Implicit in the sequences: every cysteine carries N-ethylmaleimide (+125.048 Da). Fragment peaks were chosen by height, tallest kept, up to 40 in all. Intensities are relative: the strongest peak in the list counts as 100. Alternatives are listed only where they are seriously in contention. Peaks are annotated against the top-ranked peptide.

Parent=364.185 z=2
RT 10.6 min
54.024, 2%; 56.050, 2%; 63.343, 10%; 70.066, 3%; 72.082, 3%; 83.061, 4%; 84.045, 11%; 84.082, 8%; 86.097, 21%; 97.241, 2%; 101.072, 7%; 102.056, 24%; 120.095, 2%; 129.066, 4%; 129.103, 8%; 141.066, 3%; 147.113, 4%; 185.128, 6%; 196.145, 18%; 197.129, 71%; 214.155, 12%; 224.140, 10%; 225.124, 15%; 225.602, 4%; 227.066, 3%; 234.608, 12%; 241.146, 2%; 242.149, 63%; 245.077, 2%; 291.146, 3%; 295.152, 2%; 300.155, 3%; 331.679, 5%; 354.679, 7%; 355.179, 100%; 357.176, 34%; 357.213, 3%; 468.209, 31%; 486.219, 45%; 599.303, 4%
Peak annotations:
| m/z | ion |
|---|---|
| 84.045 | imm. E-18 |
| 86.097 | imm. L/I |
| 102.056 | imm. E |
| 185.128 | b(2) |
| 214.155 | a(3) |
| 224.140 | b(3)-18 |
| 225.124 | y(2)-17 |
| 227.066 | internal ED-18 |
| 234.608 | y(4)-18(2+) |
| 242.149 | b(3) |
| 245.077 | internal ED |
| 300.155 | internal IGE |
| 355.179 | prec-18(2+) |
| 357.176 | y(3) |
| 468.209 | b(5)-18 |
| 486.219 | b(5) |
Likeliest peptide: AIGEDGR[Label:13C(6)15N(4)]
Match probability: 0.90
Modified residues: a heavy SILAC label on R7; Formula: C22[13C]6H48N6[15N]4O12; Calculated mass: 726.3536 Da; Backbone bonds with an ion: 4 of 6; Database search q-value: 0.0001; From protein: Fe2OG dioxygenase domain-containing protein (Alkbh8, Q9W232); Observed mass: 726.355 Da; Order taken from the database: A1-I2, G6-R7

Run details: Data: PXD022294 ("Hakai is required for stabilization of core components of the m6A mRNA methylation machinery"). The specimen is from Drosophila melanogaster. Experimental condition: strain: S2R+; material: cells; silac mix: Hakai knockdown (heavy) vs lacZ control knockdown (light), forward. Digested with trypsin. The instrument in this experiment was Q Exactive Plus; ions were fragmented by HCD.